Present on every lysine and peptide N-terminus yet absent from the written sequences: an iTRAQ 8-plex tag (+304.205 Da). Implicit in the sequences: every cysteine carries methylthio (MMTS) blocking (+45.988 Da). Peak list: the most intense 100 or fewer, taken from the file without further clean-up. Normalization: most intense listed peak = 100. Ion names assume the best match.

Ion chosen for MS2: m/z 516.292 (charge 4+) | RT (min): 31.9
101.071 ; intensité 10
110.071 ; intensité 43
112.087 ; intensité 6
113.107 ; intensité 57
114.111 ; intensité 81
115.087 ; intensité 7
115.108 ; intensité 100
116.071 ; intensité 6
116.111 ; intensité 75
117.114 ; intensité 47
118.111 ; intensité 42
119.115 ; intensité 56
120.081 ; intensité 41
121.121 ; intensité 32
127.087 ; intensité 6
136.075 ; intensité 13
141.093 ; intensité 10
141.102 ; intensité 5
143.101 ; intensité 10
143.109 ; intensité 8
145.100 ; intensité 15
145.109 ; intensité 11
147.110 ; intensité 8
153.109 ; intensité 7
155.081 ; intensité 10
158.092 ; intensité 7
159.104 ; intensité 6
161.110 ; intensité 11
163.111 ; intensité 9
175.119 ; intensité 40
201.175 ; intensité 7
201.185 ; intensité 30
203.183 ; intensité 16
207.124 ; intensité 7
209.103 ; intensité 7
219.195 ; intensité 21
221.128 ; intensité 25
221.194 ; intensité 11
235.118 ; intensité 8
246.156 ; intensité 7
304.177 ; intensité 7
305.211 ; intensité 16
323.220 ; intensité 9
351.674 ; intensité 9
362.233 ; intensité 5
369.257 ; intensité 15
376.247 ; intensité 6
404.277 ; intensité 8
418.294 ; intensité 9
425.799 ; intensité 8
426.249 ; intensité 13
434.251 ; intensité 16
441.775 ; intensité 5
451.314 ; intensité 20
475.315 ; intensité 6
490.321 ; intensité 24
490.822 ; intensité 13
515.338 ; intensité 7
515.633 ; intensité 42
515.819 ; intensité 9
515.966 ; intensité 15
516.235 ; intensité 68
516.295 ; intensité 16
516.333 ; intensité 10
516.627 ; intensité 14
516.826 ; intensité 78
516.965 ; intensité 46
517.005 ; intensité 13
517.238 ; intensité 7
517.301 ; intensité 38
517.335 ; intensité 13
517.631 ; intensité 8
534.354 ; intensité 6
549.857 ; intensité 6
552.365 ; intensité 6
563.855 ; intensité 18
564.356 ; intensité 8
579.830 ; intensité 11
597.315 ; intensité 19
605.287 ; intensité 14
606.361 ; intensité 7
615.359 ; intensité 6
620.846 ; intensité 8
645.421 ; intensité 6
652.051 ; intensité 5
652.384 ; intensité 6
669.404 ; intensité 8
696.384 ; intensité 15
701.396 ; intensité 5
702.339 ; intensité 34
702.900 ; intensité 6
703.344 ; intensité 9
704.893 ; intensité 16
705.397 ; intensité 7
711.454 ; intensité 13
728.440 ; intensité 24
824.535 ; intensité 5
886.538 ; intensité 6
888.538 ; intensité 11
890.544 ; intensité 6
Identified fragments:
110.071 imm(H)
112.087 imm(R-NH3)
113.107 reporter
114.111 reporter
115.108 reporter
116.111 reporter
117.114 reporter
118.111 reporter
119.115 reporter
121.121 reporter
158.092 y1-NH3
175.119 y1
246.156 y2
305.211 whole tag
351.674 y6++
369.257 b1++
425.799 b2++
490.321 b3++
490.822 b3++ isotope
516.295 prec++++
563.855 b4++
564.356 b4++ isotope
605.287 y5
702.339 y6
703.344 y6 isotope
Proposed peptide: KIEFPHPTEEAR
Confidence: 99%
Close rivals: none
Mods: only the fixed ones | Molecular formula: C79[13C]14H148N24[15N]2O26 | Monoisotopic mass: 2061.1468 Da | Share of listed intensity explained: 44% | Cleavages seen: 8 of 11 | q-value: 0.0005 | Residues whose order the peaks leave open: P5-H6, T8-E10

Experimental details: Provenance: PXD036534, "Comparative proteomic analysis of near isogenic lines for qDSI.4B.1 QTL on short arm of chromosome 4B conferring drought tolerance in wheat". The analysed material came from Triticum aestivum. The sample: strain: near-isogenic line pair qDSI.4B.1-8; material: flag leaf; time: 7 days after anthesis; fraction: 8. The proteins had been digested by trypsin. The peptides were measured on Q Exactive HF.